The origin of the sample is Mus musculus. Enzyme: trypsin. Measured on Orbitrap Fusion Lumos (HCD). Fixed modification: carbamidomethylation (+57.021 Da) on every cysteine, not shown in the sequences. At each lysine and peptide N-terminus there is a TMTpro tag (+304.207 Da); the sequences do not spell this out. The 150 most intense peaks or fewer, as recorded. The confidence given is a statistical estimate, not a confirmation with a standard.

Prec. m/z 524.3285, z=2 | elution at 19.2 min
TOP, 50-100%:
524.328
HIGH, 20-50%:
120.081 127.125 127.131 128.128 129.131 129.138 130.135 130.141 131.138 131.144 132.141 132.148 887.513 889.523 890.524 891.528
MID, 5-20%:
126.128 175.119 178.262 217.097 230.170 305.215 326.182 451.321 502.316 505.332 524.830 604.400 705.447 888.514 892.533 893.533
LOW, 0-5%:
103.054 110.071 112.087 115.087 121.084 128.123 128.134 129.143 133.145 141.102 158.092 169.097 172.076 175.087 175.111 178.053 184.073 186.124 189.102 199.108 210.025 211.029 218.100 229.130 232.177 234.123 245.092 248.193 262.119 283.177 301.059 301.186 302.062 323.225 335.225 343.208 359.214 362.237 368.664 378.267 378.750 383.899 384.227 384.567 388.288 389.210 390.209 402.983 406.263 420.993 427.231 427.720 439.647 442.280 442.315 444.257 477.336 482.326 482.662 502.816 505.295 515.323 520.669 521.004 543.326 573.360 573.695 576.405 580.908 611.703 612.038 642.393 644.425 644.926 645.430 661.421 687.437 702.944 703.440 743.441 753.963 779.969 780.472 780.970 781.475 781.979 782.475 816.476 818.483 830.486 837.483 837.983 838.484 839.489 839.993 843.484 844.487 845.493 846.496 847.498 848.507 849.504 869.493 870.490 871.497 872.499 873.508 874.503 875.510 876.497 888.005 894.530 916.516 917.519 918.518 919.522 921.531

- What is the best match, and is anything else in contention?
  TVVTPAR (confidence 98%)

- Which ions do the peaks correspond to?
  112.087: Imm-R-NH3
126.128: tag reporter
127.125: tag reporter
127.131: tag reporter
128.123: tag reporter
128.128: tag reporter
128.134: tag reporter
129.131: tag reporter
129.138: tag reporter
129.143: tag reporter
130.135: tag reporter
130.141: tag reporter
131.138: tag reporter
131.144: tag reporter
132.141: tag reporter
132.148: tag reporter
133.145: tag reporter
158.092: y1-NH3
175.119: y1
229.130: y2-NH3
305.215: tag ion
326.182: y3-NH3
343.208: y3
378.267: a1
406.263: b1
427.231: y4-NH3
444.257: y4
477.336: a2
505.332: b2
515.323: parent-H2O^2
524.328: parent^2
524.830: parent^2+i
543.326: y5
576.405: a3
604.400: b3
642.393: y6
687.437: b4-H2O
705.447: b4